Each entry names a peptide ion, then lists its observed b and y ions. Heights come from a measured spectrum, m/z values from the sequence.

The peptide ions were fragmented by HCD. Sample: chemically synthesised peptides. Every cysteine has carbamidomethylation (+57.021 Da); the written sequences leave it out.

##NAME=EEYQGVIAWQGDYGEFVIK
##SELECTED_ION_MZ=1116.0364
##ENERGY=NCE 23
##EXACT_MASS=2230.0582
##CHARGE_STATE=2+
peak_mz              relative abundance % ion
--------------------------------------------------------------
147.11               10                   y1
259.09               4                    b2
260.20               26                   y2
359.27               14                   y3
422.16               9                    b3
506.33               19                   y4
550.21               14                   b4
607.24               16                   b5
635.38               4                    y5
692.40               13                   y6
706.30               85                   b6
819.39               81                   b7
855.46               15                   y7
890.43               61                   b8
905.46               27                   y16++
970.49               13                   y8
986.99               41                   y17++
1027.51              77                   y9
1051.52              27                   y18++
1076.50              35                   b9
1155.57              70                   y10
1204.56              27                   b10
1341.65              100                  y11
1412.68              99                   y12
1525.77              56                   y13
1539.68              4                    b13
1681.86              5                    y15

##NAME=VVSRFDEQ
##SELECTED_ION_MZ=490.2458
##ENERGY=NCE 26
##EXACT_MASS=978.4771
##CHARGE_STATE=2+
peak_mz              relative abundance % ion
--------------------------------------------------------------
147.08               13                   y1
199.14               18                   b2
276.12               1                    y2
440.71               1                    y7++
442.28               3                    b4
589.35               1                    b5
694.32               2                    y5
704.37               11                   b6
781.35               100                  y6
833.42               31                   b7
880.42               22                   y7

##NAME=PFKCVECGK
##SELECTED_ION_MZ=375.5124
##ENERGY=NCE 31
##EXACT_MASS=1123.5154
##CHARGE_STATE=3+
peak_mz              relative abundance % ion
--------------------------------------------------------------
147.11               49                   y1
204.13               52                   y2
245.13               23                   b2
267.13               10                   b4++
316.66               3                    b5++
364.16               95                   y3
373.22               8                    b3
376.66               3                    y6++
381.19               5                    b6++
440.70               44                   y7++
493.21               61                   y4
514.24               28                   y8++
533.25               11                   b4
592.28               39                   y5
632.32               2                    b5
752.31               100                  y6
880.40               6                    y7

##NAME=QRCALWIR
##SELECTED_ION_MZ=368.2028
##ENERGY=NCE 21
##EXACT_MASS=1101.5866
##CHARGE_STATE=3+
peak_mz              relative abundance % ion
--------------------------------------------------------------
175.12               8                    y1
223.10               5                    b3++
237.64               5                    y3++
258.62               15                   b4++
288.20               29                   y2
294.19               2                    y4++
315.16               3                    b5++
408.20               2                    b6++
445.20               9                    b3
474.28               100                  y3
487.77               4                    y7++
516.23               43                   b4
587.37               13                   y4
629.32               14                   b5

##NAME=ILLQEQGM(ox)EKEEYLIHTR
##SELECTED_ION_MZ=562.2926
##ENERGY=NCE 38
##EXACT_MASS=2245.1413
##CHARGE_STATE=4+
peak_mz              relative abundance % ion
--------------------------------------------------------------
175.12               27                   y1
207.12               16                   y3++
227.18               73                   b2
263.66               7                    y4++
276.17               25                   y2
320.20               4                    y5++
340.26               3                    b3
401.73               5                    y6++
413.23               100                  y3
507.92               3                    y12+++
526.31               77                   y4
530.77               2                    y8++
594.82               10                   y9++
639.39               44                   y5
659.34               5                    y10++
732.86               5                    y11++
761.37               18                   y12++
802.46               35                   y6
825.40               8                    y13++
889.92               12                   y14++
931.50               31                   y7
953.95               4                    y15++
1060.54              33                   y8
1188.64              10                   y9
1317.68              8                    y10

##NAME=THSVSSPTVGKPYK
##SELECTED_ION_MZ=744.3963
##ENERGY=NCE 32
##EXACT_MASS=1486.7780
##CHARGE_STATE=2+
peak_mz              relative abundance % ion
--------------------------------------------------------------
147.11               5                    y1
239.11               100                  b2
310.18               5                    y2
326.15               27                   b3
407.23               39                   y3
425.21               6                    b4
512.25               5                    b5
535.32               4                    y4
592.35               13                   y5
599.28               6                    b6
625.34               2                    y12++
671.34               2                    b13++
691.41               4                    y6
693.87               14                   y13++
889.51               20                   y8
896.45               6                    b9
953.47               3                    b10
976.55               10                   y9
1063.58              31                   y10
1081.56              8                    b11
1162.65              18                   y11
1249.68              61                   y12

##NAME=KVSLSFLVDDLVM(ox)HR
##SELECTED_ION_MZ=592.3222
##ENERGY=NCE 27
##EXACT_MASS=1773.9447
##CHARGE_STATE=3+
peak_mz              relative abundance % ion
--------------------------------------------------------------
175.12               15                   y1
228.17               23                   b2
279.64               15                   y4++
312.18               23                   y2
336.19               31                   y5++
388.24               15                   b7++
393.70               38                   y6++
428.29               8                    b4
437.77               8                    b8++
451.21               38                   y7++
459.21               46                   y3
500.75               31                   y8++
552.80               8                    b10++
557.29               15                   y9++
558.28               54                   y4
630.82               8                    y10++
662.39               38                   b6
671.37               15                   y5
674.34               23                   y11++
730.88               8                    y12++
774.40               100                  y13++
775.47               38                   b7
786.39               15                   y6
823.93               54                   y14++
901.42               46                   y7
1000.49              23                   y8
1104.59              15                   b10

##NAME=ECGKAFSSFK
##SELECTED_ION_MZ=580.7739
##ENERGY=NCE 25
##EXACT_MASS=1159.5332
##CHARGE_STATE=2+
peak_mz              relative abundance % ion
--------------------------------------------------------------
147.11               42                   y1
290.08               42                   b2
294.18               25                   y2
381.21               8                    y3
436.24               17                   y8++
468.25               25                   y4
516.25               100                  y9++
615.31               33                   y5
686.35               83                   y6
814.45               8                    y7
871.47               83                   y8
1014.43              17                   b9

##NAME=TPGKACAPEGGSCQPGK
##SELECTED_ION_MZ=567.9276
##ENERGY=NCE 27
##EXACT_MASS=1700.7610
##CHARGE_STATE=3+
peak_mz              relative abundance % ion
--------------------------------------------------------------
147.11               2                    y1
199.11               11                   b2
204.13               3                    y2
295.14               2                    y5++
301.19               33                   y3
308.15               2                    b6++
338.66               4                    y6++
343.67               18                   b7++
367.17               3                    y7++
384.22               2                    b4
392.19               22                   b8++
395.68               7                    y8++
429.25               2                    y4
455.26               2                    b5
456.72               32                   b9++
485.23               9                    b10++
508.73               100                  y10++
513.74               5                    b11++
544.25               5                    y11++
557.25               3                    b12++
589.28               7                    y5
615.29               4                    b6
637.27               2                    b13++
676.31               9                    y6
686.33               54                   b7
701.30               9                    b14++
723.83               1                    y14++
733.33               16                   y7
752.34               28                   y15++
790.35               66                   y8
800.86               17                   y16++
912.42               7                    b9
919.39               21                   y9
969.45               2                    b10
1016.45              19                   y10

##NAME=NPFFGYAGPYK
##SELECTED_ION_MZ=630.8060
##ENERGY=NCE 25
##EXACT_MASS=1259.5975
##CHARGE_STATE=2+
peak_mz              relative abundance % ion
--------------------------------------------------------------
147.11               7                    y1
212.10               21                   b2
310.18               2                    y2
359.17               37                   b3
407.23               8                    y3
451.72               3                    y8++
464.25               20                   y4
506.24               10                   b4
525.26               9                    y9++
535.29               17                   y5
563.26               2                    b5
573.78               72                   y10++
698.35               14                   y6
755.37               100                  y7
797.36               2                    b7
854.38               3                    b8
902.44               84                   y8
1049.51              33                   y9
1114.50              1                    b10
1146.56              2                    y10

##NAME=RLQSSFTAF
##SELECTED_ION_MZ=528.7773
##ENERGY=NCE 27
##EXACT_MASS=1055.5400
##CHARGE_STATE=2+
peak_mz              relative abundance % ion
--------------------------------------------------------------
166.09               100                  y1
237.12               37                   y2
270.19               2                    b2
338.17               4                    y3
360.20               1                    b6++
398.25               8                    b3
410.72               14                   b7++
446.24               4                    b8++
485.28               4                    b4
572.32               19                   b5
719.38               37                   b6
820.43               71                   b7
891.47               98                   b8

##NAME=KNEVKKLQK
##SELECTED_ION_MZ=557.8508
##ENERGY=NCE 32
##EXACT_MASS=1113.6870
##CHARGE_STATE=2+
peak_mz              relative abundance % ion
--------------------------------------------------------------
147.11               33                   y1
388.26               22                   y3
484.80               43                   b8++
493.80               100                  y8++
516.35               33                   y4
599.35               29                   b5
644.45               35                   y5
727.45               26                   b6
743.51               53                   y6
872.56               65                   y7
986.60               92                   y8